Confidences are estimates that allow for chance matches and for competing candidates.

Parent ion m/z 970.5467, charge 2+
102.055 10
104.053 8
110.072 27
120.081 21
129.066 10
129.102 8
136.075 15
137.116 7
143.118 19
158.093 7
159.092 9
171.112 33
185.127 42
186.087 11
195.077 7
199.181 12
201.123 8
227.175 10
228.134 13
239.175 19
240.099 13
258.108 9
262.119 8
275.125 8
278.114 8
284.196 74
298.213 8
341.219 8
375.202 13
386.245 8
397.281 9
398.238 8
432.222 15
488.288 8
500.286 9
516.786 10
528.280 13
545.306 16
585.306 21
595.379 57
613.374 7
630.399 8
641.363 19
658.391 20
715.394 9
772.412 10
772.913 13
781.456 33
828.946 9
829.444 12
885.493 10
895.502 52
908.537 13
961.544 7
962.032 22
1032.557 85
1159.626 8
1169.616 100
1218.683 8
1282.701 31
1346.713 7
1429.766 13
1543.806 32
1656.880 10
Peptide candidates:
  GLLINFIHHNWPSLLR(+10) (confidence 99%)
Cleavages seen: 12 of 15; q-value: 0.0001; Protein match: DNA topoisomerase 2-alpha (TOP2A, P11388); Location: 551-566; Species: Homo sapiens
What each peak is: 110.072 imm. H, 120.081 imm. F, 143.118 a2, 159.092 imm. W, 171.112 b2, 185.127 y1, 199.181 internal LL-CO, 201.123 internal SL, 227.175 internal LL, 228.134 internal IN, 262.119 internal NF, 275.125 internal HH, 284.196 b3, 298.213 y2, 341.219 internal LIN, 375.202 internal INF, 397.281 b4, 488.288 internal LINF, 516.786 y8++, 585.306 y9++, 595.379 y5, 630.399 a6, 641.363 b6-NH3, 658.391 b6, 715.394 y11++, 772.412 y12++, 772.913 y12++ iso1, 781.456 y6, 828.946 y13++, 829.444 y13++ iso1, 885.493 y14++, 895.502 y7, 908.537 b8, 961.544 p-H2O++, 962.032 p-NH3++, 1032.557 y8, 1159.626 b10, 1169.616 y9, 1282.701 y10, 1429.766 y11, 1543.806 y12, 1656.880 y13

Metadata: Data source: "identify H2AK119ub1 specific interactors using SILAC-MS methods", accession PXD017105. This one is from Homo sapiens. Sample conditions: strain: HEK293T; material: nuclear extract pull-down; extract: mononucleosome pull-down, in-gel digest; bait: H2AK119ub1 mononucleosome and unmodified H2A mononucleosome mixed. For digestion, trypsin was used. Note that the data were acquired on Q Exactive with HCD fragmentation.